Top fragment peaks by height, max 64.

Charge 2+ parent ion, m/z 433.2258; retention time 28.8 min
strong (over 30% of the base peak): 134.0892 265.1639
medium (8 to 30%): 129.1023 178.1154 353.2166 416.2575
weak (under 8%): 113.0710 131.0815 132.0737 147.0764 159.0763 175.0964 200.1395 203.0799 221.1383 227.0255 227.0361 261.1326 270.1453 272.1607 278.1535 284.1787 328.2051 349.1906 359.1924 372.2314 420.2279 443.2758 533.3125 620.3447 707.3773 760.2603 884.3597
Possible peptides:
1. ASSSIAAKM (probable)
Elemental formula: C35H64N10O13S
Monoisotopic mass: 864.4375 Da
Mass error: -0.5 ppm
Share of listed intensity explained: 8%
Cleavages seen: 6 of 8
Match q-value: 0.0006
From protein: Interferon alpha-inducible protein 27, mitochondrial (IFI27, P40305)
Protein positions: 62-70
Taxon: Homo sapiens
Observed mass: 864.437 Da
Order not shown by the fragments: A1-S2, K8-M9
Assignments: 278.1535 y2, 349.1906 y3, 420.2279 y4, 533.3125 y5, 620.3447 y6, 707.3773 y7, 159.0763 b2, 131.0815 a2

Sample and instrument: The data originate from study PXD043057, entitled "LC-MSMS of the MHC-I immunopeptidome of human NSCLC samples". Species of origin: Homo sapiens. Sample conditions: material: lung tumor tissue; clinical group: non-small cell lung carcinoma; extract: MHC class I immunoprecipitation (W6/32), eluted peptides. Keep in mind that nobody digested this sample with a protease before measuring it. Acquisition was done on orbitrap.